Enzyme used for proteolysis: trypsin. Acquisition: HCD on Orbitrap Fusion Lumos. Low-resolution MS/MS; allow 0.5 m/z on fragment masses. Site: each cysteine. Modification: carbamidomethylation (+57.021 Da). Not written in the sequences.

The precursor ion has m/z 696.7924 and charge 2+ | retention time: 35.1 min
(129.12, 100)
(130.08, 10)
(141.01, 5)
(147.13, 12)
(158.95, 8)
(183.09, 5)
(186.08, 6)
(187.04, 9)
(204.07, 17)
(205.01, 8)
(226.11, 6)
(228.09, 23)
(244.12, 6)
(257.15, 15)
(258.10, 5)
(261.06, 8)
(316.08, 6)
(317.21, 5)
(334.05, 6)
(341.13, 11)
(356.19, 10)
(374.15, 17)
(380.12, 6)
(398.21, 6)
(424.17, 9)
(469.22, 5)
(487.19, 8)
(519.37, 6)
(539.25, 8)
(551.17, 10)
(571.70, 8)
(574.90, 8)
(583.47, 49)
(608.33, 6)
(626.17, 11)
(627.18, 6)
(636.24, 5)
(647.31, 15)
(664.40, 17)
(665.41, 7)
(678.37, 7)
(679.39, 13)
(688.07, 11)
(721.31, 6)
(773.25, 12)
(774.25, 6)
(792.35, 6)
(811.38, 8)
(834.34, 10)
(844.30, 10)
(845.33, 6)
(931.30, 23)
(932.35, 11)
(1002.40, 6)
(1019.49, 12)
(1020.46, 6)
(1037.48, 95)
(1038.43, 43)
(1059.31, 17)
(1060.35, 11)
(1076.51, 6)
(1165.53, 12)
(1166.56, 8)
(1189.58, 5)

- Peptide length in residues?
  Residues: 13.

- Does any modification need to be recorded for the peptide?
  Yes, it carries oxidation on M3.

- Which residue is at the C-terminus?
  It is lysine (K).

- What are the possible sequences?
  GEM(ox)GASAFSDYNK 0.99

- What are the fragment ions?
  {"129.12": "y1-H2O", "147.13": "y1", "158.95": "a2", "187.04": "b2", "244.12": "y2-NH3", "261.06": "y2", "316.08": "b3-H2O", "334.05": "b3", "424.17": "y3", "539.25": "y4", "608.33": "y5-H2O", "626.17": "y5", "627.18": "y5 M+1", "773.25": "y6", "774.25": "y6 M+1", "844.30": "y7", "845.33": "y7 M+1", "931.30": "y8", "932.35": "y8 M+1", "1002.40": "y9", "1059.31": "y10", "1060.35": "y10 M+1"}